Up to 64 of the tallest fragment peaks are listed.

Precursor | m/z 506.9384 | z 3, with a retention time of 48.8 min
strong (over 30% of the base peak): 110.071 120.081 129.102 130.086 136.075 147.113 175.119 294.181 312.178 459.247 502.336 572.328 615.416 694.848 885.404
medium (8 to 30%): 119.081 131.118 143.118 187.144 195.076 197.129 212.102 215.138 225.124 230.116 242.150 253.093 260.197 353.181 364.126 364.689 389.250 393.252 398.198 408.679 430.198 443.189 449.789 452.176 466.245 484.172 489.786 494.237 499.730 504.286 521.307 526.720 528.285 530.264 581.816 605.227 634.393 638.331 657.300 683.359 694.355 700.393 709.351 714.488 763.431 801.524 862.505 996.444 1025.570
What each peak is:
120.081: imm. F
136.075: imm. Y
110.071: imm. H
147.113: y1
129.102: y1-H2O
294.181: y2
130.086: y1-NH3
694.848: y11-NH3^2
885.404: b7
862.505: y7
763.431: y6
253.093: internal-DH
242.150: b2
634.393: y5
1025.570: y8
197.129: y3^2
694.355: y11-H2O^2
494.237: b4
393.252: y3
581.816: y9^2
657.300: b5
225.124: b2-NH3
504.286: y4-NH3
521.307: y4
466.245: a4
Possible peptides:
- LQDHYVELQVFK - 99%
Precursor error: +3.6 ppm
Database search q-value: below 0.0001
Species: Mus musculus
Precursor neutral mass: 1517.793 Da

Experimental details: The study's record names Homo sapiens and Mus musculus. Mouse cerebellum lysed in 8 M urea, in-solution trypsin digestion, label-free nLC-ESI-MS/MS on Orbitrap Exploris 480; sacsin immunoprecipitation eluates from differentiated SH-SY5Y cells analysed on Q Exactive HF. Digested with trypsin. For these spectra the fragmentation method was HCD.